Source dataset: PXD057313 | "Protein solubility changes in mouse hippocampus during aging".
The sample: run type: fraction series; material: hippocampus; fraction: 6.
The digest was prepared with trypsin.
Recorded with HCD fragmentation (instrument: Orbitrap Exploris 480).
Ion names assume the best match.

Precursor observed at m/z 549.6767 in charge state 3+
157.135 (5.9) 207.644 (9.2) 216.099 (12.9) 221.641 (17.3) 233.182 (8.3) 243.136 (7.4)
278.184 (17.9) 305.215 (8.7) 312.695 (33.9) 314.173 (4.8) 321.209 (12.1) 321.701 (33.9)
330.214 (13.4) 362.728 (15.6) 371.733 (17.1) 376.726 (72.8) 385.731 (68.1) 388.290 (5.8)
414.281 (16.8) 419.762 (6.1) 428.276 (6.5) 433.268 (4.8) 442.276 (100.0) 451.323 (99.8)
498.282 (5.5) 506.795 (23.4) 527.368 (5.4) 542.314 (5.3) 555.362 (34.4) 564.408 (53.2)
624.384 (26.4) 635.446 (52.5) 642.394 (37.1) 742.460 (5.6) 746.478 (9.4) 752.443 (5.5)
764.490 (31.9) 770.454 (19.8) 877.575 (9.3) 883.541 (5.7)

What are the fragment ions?
216.099 (int. SQ); 221.641 (b1++); 243.136 (int. LE); 278.184 (b2++); 305.215 (whole tag); 312.695 (b3-H2O++); 314.173 (int. LEA); 321.701 (b3++); 376.726 (b4-H2O++); 385.731 (b4++); 414.281 (a1); 433.268 (b5-H2O++); 442.276 (b1); 451.323 (y1); 498.282 (b6-NH3++); 506.795 (b6++); 527.368 (a2); 542.314 (b7++); 555.362 (b2); 564.408 (y2); 624.384 (b3-H2O); 635.446 (y3); 642.394 (b3); 742.460 (a4); 746.478 (y4-H2O); 752.443 (b4-H2O); 764.490 (y4); 770.454 (b4); 877.575 (y5); 883.541 (b5)

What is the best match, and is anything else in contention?
[+304.2071]-HLSQLEAIK[+304.2071], 0.99

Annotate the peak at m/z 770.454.
For m/z 770.454, the assignment is b4: the first 4 residues (HLSQ), charge 1+.

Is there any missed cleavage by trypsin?
Missed cleavages: none.